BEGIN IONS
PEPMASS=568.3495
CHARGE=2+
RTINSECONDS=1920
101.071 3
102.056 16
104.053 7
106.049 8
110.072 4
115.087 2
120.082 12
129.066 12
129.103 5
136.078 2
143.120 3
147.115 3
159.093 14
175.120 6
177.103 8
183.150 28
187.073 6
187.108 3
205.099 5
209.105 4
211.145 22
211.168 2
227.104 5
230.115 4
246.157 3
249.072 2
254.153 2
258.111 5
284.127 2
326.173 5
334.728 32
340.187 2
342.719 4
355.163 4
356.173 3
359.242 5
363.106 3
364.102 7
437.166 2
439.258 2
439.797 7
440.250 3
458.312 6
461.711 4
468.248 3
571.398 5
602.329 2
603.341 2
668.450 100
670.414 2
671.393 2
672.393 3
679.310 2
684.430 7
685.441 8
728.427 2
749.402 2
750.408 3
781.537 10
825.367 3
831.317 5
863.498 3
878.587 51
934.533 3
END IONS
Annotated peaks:
- a2, 101.071
- immonium E, 102.056
- b2, 129.066
- y1, 175.120
- internal PL-CO, 183.150
- internal GE, 187.073
- internal PL, 211.145
- internal EP, 227.104
- a3, 230.115
- y2, 246.157
- b3, 258.111
- internal GEP, 284.127
- y6^2, 334.728
- internal EPL, 340.187
- b4, 355.163
- y3, 359.242
- y8^2, 439.797
- a5, 440.250
- y4, 458.312
- b5, 468.248
- y5, 571.398
- y6, 668.450
- y7, 781.537
- y8, 878.587
Proposed peptide: AGEPLPLVLAR [0.99]
Modified residues: none | Precursor mass error: +7.3 ppm | Matched intensity: 67% | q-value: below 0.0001 | Order not shown by the fragments: A1-G2

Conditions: Conditions of this sample: material: cells; genotype: wild type; treatment: electron donor: methanol; dose: 20 mM; medium: sulfate basal medium with cobalt and vitamin B12; time: mid-exponential phase. The protease here was trypsin. Peptides were fragmented with HCD and the spectra were recorded on Orbitrap Exploris 480.